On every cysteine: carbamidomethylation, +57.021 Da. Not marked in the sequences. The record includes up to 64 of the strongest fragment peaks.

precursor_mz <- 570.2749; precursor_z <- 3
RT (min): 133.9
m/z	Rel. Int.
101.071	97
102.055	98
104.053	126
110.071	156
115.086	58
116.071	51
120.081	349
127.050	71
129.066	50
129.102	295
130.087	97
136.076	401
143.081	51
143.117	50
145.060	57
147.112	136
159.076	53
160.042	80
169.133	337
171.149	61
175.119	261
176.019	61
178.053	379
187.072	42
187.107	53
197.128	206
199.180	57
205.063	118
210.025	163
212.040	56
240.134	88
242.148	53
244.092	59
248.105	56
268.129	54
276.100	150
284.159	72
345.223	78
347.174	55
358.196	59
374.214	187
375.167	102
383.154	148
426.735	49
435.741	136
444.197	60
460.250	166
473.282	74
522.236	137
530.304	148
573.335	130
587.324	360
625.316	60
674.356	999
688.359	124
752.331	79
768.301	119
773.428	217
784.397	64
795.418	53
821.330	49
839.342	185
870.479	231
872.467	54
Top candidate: M[+15.9949]GAVFMDAPVSGGVGAAR, firm
Mods: oxidation on M1
Theoretical neutral mass: 1707.8073 Da
Precursor error: -2.6 ppm
Matched intensity: 60%
Cleavages seen: 13 of 17
Precursor neutral mass: 1707.803 Da
Explained peaks:
y8 674.36
y7 587.32
imm(F) 120.08
internal PV-CO 169.13
y1 175.12
y10 870.48
y9 773.43
internal PV 197.13
y4 374.21
b8 839.34
b3 276.10
y6 530.30
b5 522.24
y10++ 435.74
imm(M) 104.05
b7 768.30
b2 205.06
b4 375.17
internal GA-CO 101.07
y5 473.28
internal PVS 284.16
internal SG-H2O 127.05
internal AA-CO 115.09
internal SG 145.06
a3 248.11
a4 347.17
internal DA-CO 159.08
internal VS 187.11
internal AA 143.08
internal GA 129.07
b8-H2O 821.33
y10-H2O++ 426.74
internal DA 187.07

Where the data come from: The study's record names Homo sapiens and Mus musculus. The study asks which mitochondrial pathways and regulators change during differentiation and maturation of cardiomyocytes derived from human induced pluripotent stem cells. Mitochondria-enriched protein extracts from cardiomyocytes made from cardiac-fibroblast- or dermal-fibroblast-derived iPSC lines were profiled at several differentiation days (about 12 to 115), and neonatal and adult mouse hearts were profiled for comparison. Sample conditions: material: heart; time: adult (90 days); extract: mitochondria-enriched protein extract. The proteins underwent trypsin digestion. The instrument in this experiment was Q Exactive.